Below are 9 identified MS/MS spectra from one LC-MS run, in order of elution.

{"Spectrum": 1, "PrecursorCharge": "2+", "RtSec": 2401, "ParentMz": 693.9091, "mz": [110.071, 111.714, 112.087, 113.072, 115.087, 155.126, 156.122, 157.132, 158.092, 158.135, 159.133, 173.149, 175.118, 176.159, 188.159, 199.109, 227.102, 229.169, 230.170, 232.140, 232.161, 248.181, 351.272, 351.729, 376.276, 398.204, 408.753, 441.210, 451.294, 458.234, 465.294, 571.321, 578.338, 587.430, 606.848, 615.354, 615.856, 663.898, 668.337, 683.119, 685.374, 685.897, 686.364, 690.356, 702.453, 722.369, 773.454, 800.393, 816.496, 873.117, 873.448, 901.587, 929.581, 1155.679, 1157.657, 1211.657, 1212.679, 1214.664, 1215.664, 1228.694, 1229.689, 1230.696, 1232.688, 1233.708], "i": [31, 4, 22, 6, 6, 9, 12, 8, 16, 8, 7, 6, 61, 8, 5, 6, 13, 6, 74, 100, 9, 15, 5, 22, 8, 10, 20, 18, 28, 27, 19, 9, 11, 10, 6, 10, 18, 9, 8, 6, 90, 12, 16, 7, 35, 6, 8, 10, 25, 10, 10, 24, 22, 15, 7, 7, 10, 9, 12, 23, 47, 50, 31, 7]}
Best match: (+229.16)-K(+229.16)DNIPEGR
P(correct): 0.99
Formula: C54[13C]8H105N15[15N]2O18
Monoisotopic mass: 1385.8033 Da
Error: +0.3 ppm
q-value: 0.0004
Precursor neutral mass: 1385.804 Da
Matched peaks:
  175.12 y1
  232.14 y2
  458.23 y4
  571.32 y5
  685.37 y6
  800.39 y7
  587.43 b1
  702.45 b2
  816.50 b3
  929.58 b4
  465.29 b4^2+
  1155.68 b6
  578.34 b6^2+
  1212.68 b7
  606.85 b7^2+
  158.09 y1-NH3
  441.21 y4-NH3
  668.34 y6-NH3
  901.59 a4
  199.11 int PE-CO
  227.10 int PE
  112.09 immonium R-NH3
  230.17 whole tag

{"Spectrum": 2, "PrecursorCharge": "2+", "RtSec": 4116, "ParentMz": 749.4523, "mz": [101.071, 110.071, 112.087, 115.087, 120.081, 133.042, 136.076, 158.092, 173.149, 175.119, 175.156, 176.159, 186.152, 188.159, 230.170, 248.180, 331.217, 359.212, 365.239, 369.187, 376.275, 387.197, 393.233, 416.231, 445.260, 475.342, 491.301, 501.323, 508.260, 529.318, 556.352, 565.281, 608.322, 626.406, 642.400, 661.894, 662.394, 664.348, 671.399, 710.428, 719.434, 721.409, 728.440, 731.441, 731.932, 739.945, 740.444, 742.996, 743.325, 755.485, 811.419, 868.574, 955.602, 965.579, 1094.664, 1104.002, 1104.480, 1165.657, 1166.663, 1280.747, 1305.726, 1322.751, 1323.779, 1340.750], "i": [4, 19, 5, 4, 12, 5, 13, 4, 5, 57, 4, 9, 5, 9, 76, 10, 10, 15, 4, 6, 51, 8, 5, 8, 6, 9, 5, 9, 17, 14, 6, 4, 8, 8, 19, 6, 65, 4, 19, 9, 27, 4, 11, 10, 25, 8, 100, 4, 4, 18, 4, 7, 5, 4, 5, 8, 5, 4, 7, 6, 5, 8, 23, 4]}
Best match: (+229.16)-EGLLLLSRPDR
P(correct): 0.99
Formula: C63[13C]4H117N18[15N]O19
Monoisotopic mass: 1496.8878 Da
Error: +1.5 ppm
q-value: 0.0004
Precursor neutral mass: 1496.890 Da
Matched peaks:
  175.12 y1
  387.20 y3
  359.21 b1
  416.23 b2
  529.32 b3
  642.40 b4
  755.49 b5
  868.57 b6
  955.60 b7
  556.35 b8^2+
  1323.78 b10
  662.39 b10^2+
  158.09 y1-NH3
  369.19 y3-H2O
  331.22 a1
  501.32 a3
  740.44 p-H2O^2+
  112.09 immonium R-NH3
  230.17 whole tag

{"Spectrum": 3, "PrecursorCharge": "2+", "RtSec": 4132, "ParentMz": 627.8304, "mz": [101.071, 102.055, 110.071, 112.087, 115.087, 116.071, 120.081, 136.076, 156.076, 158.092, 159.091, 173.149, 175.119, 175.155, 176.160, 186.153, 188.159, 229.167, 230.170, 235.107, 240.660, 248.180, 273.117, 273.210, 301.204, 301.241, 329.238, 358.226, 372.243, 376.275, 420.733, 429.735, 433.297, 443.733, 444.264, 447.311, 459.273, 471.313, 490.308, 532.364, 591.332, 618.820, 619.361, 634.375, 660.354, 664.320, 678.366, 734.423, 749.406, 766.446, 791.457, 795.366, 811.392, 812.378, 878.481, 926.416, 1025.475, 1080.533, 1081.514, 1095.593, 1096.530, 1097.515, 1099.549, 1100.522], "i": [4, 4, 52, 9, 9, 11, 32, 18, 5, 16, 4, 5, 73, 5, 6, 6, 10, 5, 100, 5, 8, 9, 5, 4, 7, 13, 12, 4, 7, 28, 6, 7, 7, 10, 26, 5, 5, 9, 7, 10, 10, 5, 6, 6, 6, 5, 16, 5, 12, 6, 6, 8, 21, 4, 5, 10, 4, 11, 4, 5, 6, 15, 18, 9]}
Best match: (+229.16)-VDFSLSSDR
P(correct): 0.99
Formula: C51[13C]4H88N13[15N]O19
Monoisotopic mass: 1253.6455 Da
Error: +0.6 ppm
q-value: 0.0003
Precursor neutral mass: 1253.646 Da
Matched peaks:
  175.12 y1
  664.32 y6
  811.39 y7
  926.42 y8
  329.24 b1
  444.26 b2
  591.33 b3
  678.37 b4
  878.48 b6
  1080.53 b8
  158.09 y1-NH3
  273.12 y2-NH3
  660.35 b4-H2O
  301.24 a1
  618.82 p-H2O^2+
  112.09 immonium R-NH3
  120.08 immonium F
  230.17 whole tag

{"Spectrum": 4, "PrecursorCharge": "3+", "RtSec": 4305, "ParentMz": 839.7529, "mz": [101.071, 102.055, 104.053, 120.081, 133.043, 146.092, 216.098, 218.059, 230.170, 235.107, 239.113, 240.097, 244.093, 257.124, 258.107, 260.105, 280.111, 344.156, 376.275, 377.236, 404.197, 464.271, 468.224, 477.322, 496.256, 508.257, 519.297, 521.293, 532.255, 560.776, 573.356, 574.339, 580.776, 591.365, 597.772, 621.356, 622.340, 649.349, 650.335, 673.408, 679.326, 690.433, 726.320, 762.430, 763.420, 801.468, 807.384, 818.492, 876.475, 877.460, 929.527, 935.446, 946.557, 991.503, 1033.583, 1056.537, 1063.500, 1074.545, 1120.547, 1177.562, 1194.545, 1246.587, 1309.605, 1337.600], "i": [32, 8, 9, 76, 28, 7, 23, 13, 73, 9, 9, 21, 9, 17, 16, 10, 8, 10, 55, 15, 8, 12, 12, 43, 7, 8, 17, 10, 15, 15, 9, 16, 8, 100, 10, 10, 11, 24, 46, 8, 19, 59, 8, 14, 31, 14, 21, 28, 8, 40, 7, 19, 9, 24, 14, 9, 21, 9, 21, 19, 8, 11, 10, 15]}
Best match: (+229.16)-FSGELNNEGC(+57.02)FSQQVNTK(+229.16)
P(correct): 0.99
Formula: C102[13C]8H171N27[15N]2O36S
Monoisotopic mass: 2516.2371 Da
Error: -0.1 ppm
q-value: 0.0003
Precursor neutral mass: 2516.237 Da
Matched peaks:
  376.28 y1
  477.32 y2
  591.37 y3
  690.43 y4
  818.49 y5
  946.56 y6
  1033.58 y7
  377.24 b1
  464.27 b2
  521.29 b3
  650.34 b4
  763.42 b5
  877.46 b6
  991.50 b7
  1120.55 b8
  1177.56 b9
  1337.60 b10
  573.36 y3-H2O
  574.34 y3-NH3
  673.41 y4-NH3
  801.47 y5-NH3
  929.53 y6-NH3
  622.34 a4
  1309.61 a10
  216.10 int SQ
  218.06 int GC(+57.02)
  235.11 int FS
  244.09 int NE
  257.12 int QQ
  344.16 int SQQ
  101.07 immonium Q
  102.06 immonium E
  120.08 immonium F
  133.04 immonium C(cam)
  230.17 whole tag

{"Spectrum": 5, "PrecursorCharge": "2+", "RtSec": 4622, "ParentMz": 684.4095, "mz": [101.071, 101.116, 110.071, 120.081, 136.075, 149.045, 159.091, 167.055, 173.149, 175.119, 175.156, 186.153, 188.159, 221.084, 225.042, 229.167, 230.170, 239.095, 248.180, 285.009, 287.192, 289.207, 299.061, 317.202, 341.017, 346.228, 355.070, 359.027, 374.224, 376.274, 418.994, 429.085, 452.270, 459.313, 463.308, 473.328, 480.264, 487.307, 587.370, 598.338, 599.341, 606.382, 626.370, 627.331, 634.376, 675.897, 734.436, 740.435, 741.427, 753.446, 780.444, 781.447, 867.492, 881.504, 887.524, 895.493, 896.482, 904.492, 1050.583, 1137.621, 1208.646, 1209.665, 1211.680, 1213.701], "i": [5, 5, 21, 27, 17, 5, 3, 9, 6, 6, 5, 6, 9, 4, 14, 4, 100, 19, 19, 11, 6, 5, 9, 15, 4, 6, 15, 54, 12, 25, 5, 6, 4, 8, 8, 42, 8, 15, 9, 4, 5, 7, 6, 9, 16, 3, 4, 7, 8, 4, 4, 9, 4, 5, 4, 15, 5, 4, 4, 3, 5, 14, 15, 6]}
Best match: (+229.16)-GSLFFNPK(+229.16)
P(correct): 0.99
Formula: C60[13C]8H104N12[15N]2O15
Monoisotopic mass: 1366.8015 Da
Error: +2.2 ppm
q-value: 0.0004
Precursor neutral mass: 1366.804 Da
Matched peaks:
  376.27 y1
  473.33 y2
  587.37 y3
  734.44 y4
  881.50 y5
  287.19 b1
  374.22 b2
  487.31 b3
  634.38 b4
  781.45 b5
  895.49 b6
  346.23 a2
  459.31 a3
  606.38 a4
  753.45 a5
  867.49 a6
  675.90 p-NH3^2+
  120.08 immonium F
  230.17 whole tag

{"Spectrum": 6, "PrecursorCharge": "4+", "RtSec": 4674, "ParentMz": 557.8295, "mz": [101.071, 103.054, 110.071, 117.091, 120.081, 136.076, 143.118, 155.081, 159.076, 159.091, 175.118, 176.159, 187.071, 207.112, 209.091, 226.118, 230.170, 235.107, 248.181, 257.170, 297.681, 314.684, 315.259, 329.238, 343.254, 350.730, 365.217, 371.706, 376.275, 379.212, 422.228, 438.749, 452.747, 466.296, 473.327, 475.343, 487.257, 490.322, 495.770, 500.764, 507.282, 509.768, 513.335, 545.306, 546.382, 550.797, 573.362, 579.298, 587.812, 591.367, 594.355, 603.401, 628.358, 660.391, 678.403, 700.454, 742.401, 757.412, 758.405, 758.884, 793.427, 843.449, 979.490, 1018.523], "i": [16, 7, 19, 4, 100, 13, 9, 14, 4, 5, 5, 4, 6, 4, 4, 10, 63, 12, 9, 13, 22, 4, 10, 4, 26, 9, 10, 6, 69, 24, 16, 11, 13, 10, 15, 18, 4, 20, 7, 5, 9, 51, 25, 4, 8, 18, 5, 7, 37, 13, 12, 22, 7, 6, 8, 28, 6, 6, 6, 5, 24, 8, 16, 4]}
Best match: (+229.16)-VHQYFNVGLIQPGAVK(+229.16)
P(correct): 0.99
Formula: C99[13C]8H168N24[15N]2O25
Monoisotopic mass: 2227.2883 Da
Error: +0.3 ppm
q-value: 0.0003
Precursor neutral mass: 2227.289 Da
Matched peaks:
  376.28 y1
  475.34 y2
  546.38 y3
  603.40 y4
  700.45 y5
  350.73 y5^2+
  329.24 b1
  466.30 b2
  594.36 b3
  297.68 b3^2+
  757.41 b4
  379.21 b4^2+
  452.75 b5^2+
  1018.52 b6
  509.77 b6^2+
  587.81 b8^2+
  500.76 b6-H2O^2+
  579.30 b8-NH3^2+
  155.08 int PG
  226.12 int QP
  101.07 immonium Q
  110.07 immonium H
  120.08 immonium F
  136.08 immonium Y
  230.17 whole tag
Looks chimeric with: (+229.16)-IFTSDADFSGITNDHK(+229.16) [z=4] - b2 490.32, y2 513.34, b3 591.37, y3 628.36, b4 678.40, y4 742.40, b5 793.43, y5 843.45, b7 979.49

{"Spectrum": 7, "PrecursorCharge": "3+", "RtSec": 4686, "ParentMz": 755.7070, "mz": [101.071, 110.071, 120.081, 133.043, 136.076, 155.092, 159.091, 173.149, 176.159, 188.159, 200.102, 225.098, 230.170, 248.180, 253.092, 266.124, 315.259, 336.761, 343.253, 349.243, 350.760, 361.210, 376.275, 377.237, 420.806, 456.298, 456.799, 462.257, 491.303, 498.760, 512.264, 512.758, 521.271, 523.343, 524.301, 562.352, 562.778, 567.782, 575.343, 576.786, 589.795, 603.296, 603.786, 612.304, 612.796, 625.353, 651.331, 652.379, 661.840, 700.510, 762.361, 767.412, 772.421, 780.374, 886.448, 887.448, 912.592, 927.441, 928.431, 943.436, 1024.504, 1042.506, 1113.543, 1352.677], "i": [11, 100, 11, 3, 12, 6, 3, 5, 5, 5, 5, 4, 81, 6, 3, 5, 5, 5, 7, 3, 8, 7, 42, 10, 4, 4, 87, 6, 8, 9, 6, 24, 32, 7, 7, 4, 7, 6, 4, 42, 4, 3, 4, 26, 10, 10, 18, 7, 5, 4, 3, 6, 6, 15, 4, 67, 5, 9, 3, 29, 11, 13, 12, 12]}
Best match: (+229.16)-FFTFDHQAVYEC(+57.02)DK(+229.16)
P(correct): 0.99
Formula: C99[13C]8H151N21[15N]2O29S
Monoisotopic mass: 2264.0978 Da
Error: +0.6 ppm
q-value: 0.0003
Precursor neutral mass: 2264.099 Da
Matched peaks:
  376.28 y1
  491.30 y2
  651.33 y3
  780.37 y4
  943.44 y5
  1042.51 y6
  1113.54 y7
  377.24 b1
  524.30 b2
  625.35 b3
  772.42 b4
  887.45 b5
  1024.50 b6
  512.76 b6^2+
  576.79 b7^2+
  612.30 b8^2+
  661.84 b9^2+
  762.36 y4-H2O
  612.80 y8-NH3^2+
  567.78 b7-H2O^2+
  603.30 b8-H2O^2+
  603.79 b8-NH3^2+
  349.24 a1
  200.10 int QA
  225.10 int DH-CO
  253.09 int DH
  266.12 int HQ
  101.07 immonium Q
  110.07 immonium H
  120.08 immonium F
  133.04 immonium C(cam)
  136.08 immonium Y
  230.17 whole tag

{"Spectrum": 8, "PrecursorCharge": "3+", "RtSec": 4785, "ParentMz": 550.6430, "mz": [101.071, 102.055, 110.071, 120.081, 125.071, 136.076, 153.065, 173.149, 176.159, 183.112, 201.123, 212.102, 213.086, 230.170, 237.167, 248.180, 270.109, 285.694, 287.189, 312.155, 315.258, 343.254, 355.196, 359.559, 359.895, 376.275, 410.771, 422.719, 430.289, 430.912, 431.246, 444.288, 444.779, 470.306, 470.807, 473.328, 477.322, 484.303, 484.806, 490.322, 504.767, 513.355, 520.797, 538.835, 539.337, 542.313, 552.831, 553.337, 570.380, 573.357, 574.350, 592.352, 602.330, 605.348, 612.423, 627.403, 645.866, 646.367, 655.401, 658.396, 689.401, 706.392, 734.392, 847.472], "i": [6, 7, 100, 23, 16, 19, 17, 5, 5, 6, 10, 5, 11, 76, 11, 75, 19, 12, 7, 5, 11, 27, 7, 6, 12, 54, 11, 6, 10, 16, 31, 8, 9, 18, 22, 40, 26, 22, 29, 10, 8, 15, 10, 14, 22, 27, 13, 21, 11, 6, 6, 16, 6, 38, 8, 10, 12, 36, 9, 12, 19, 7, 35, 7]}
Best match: (+229.16)-LFDEINPDTK(+229.16)
P(correct): 0.99
Formula: C69[13C]8H122N14[15N]2O23
Monoisotopic mass: 1648.9078 Da
Error: -0.4 ppm
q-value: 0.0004
Precursor neutral mass: 1648.907 Da
Matched peaks:
  376.28 y1
  477.32 y2
  592.35 y3
  689.40 y4
  343.25 b1
  490.32 b2
  605.35 b3
  734.39 b4
  847.47 b5
  315.26 a1
  706.39 a4
  102.06 immonium E
  120.08 immonium F
  230.17 whole tag

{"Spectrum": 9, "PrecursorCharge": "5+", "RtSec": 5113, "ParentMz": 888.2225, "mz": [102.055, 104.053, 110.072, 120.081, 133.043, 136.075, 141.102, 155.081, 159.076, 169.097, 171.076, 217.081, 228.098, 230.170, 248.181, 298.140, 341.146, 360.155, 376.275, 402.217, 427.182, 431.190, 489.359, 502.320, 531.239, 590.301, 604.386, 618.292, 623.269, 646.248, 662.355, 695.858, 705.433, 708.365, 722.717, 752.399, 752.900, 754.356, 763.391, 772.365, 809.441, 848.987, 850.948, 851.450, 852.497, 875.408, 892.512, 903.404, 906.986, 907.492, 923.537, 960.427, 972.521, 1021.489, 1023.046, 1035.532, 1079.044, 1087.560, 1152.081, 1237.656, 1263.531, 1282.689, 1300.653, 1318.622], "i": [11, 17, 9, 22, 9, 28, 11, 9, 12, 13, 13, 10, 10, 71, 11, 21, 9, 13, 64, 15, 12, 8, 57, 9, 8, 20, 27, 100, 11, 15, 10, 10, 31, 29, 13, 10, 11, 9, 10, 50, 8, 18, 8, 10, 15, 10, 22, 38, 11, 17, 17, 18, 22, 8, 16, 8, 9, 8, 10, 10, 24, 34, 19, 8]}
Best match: (+229.16)-GDSEPGMGTSDLGTSESPAEEETC(+57.02)SGK(+229.16)PFDAFTDLK(+229.16)
P(correct): 0.99
Formula: C179[13C]12H297N42[15N]3O71S2
Monoisotopic mass: 4436.0768 Da
Error: -0.2 ppm
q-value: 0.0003
Precursor neutral mass: 4436.076 Da
Matched peaks:
  376.28 y1
  489.36 y2
  604.39 y3
  705.43 y4
  852.50 y5
  923.54 y6
  1282.69 y9
  848.99 y11^2+
  892.51 y12^2+
  972.52 y13^2+
  1023.05 y14^2+
  1087.56 y15^2+
  1152.08 y16^2+
  1300.65 y19^2+
  402.22 b2
  618.29 b4
  772.37 b6
  903.40 b7
  960.43 b8
  1263.53 b11
  1079.04 y15-NH3^2+
  754.36 b6-H2O
  590.30 a4
  875.41 a7
  141.10 int PA-CO
  155.08 int PG
  159.08 int GT
  169.10 int PA
  217.08 int SE
  298.14 int PAE
  360.16 int PFD
  427.18 int PAEE
  431.19 int PFDA
  502.32 int SGK(+229.16)
  102.06 immonium E
  104.05 immonium M
  120.08 immonium F
  133.04 immonium C(cam)
  230.17 whole tag

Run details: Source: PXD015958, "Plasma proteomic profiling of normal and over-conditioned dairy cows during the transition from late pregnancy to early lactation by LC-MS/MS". In terms of species, the sample is from Bos taurus. The study asks how the plasma proteome of dairy cows changes during the transition from late pregnancy to early lactation, and whether it differs between over-conditioned (high body condition score) and normal cows. Plasma from 5 cows per group at days -49, +7 and +21 relative to calving was measured by TMT 10plex quantitative proteomics, with a pooled internal standard in each plex. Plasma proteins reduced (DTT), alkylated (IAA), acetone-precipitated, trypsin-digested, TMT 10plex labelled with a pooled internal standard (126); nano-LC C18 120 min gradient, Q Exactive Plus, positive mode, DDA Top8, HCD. Conditions of this sample: strain: Holstein; material: blood plasma. Digestion of the proteins employed trypsin. Data acquired on Q Exactive Plus.